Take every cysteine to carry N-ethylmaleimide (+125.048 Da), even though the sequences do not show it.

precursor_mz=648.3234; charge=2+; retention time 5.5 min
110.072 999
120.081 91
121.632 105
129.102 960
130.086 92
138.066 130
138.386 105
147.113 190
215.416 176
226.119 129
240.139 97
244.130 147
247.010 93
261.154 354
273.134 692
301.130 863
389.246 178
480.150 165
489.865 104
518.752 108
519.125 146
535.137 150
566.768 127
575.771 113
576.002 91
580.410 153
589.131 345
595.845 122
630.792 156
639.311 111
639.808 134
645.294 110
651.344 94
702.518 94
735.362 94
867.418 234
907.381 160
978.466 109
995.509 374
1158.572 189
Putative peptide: HYKTDFDKNK, probability 99%
Mods: none | Molecular formula: C58H86N16O18 | Mass error: +1.3 ppm | Matched intensity: 68% | Backbone bonds with an ion: 7 of 9 | Protein: Isocitrate dehydrogenase [NADP], mitochondrial (Idh2, P56574) | Residues: 273-282 | Protein's organism: Rattus norvegicus
Ion assignments:
* 110.072 = Imm-H
* 120.081 = Imm-F
* 129.102 = y1-H2O
* 130.086 = y1-NH3
* 147.113 = y1
* 244.130 = y2-NH3
* 261.154 = y2
* 273.134 = a2
* 301.130 = b2
* 389.246 = y3
* 639.311 = precursor-H2O++
* 639.808 = precursor-NH3++
* 645.294 = b5
* 651.344 = y5
* 867.418 = y7
* 907.381 = b7
* 978.466 = y8-NH3
* 995.509 = y8
* 1158.572 = y9

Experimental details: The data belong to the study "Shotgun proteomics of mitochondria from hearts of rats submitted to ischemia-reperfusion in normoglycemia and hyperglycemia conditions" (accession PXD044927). Sampled organism(s): Rattus norvegicus. Conditions of this sample: material: cardiac mitochondria; treatment: ex vivo ischemia-reperfusion; medium: hyperglycemic Krebs-Henseleit buffer. The proteins were cleaved with trypsin. Recorded on Q Exactive HF.